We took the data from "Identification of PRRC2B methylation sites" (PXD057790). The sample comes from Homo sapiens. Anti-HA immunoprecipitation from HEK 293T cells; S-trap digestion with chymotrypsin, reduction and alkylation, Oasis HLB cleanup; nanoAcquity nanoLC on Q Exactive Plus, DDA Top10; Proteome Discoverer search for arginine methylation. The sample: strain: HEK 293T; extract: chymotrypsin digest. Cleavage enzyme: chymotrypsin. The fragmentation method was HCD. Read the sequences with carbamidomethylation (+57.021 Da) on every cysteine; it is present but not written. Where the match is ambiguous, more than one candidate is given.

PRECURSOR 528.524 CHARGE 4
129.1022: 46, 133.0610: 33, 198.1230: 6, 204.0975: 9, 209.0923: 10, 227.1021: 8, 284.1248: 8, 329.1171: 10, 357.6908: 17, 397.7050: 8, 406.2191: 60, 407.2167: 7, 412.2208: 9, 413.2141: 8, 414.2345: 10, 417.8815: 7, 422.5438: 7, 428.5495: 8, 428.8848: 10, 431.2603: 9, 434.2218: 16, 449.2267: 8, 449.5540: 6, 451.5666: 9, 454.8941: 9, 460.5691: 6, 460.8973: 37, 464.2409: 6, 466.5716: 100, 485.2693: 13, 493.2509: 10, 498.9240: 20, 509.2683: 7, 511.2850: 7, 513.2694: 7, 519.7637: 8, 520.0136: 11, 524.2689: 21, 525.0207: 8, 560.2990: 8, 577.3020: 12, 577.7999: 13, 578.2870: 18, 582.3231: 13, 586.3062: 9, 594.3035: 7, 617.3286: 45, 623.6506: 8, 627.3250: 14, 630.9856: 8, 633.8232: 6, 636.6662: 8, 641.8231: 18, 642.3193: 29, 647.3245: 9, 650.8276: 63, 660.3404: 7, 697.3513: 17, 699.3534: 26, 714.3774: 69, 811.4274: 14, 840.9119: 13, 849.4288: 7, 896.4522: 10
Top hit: NKEREKEKEEPPGEKVAN
Estimated confidence: almost certain, 98%
Formula: C88H147N27O33; Backbone bonds with an ion: 9 of 17; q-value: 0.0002; Organism: Homo sapiens; Stretches of unproven order: N1-K2, E3-E9, K15-V16
Annotation: 133.06 is y1, 204.10 is y2, 431.26 is y4, 560.30 is y5, 617.33 is y6, 714.38 is y7, 357.69 is y7^2, 811.43 is y8, 406.22 is y8^2, 623.65 is y16^3, 586.31 is b9^2, 650.83 is b10^2, 434.22 is b10^3, 699.35 is b11^2, 466.57 is b11^3, 498.92 is b12^3, 840.91 is b14^2, 636.67 is b16^3, 660.34 is b17^3, 414.23 is y4-NH3, 697.35 is y7-NH3, 397.71 is y8-NH3^2, 896.45 is b7-H2O, 449.23 is b7-NH3^2, 513.27 is b8-NH3^2, 577.30 is b9-H2O^2, 577.80 is b9-NH3^2, 641.82 is b10-H2O^2, 642.32 is b10-NH3^2, 524.27 is precursor-NH3^4, 209.09 is internal EP-H2O, 227.10 is internal EP, 284.12 is internal PGE, 412.22 is internal PGEK, 509.27 is internal PPGEK, 511.29 is internal PGEKV, 582.32 is internal PGEKVA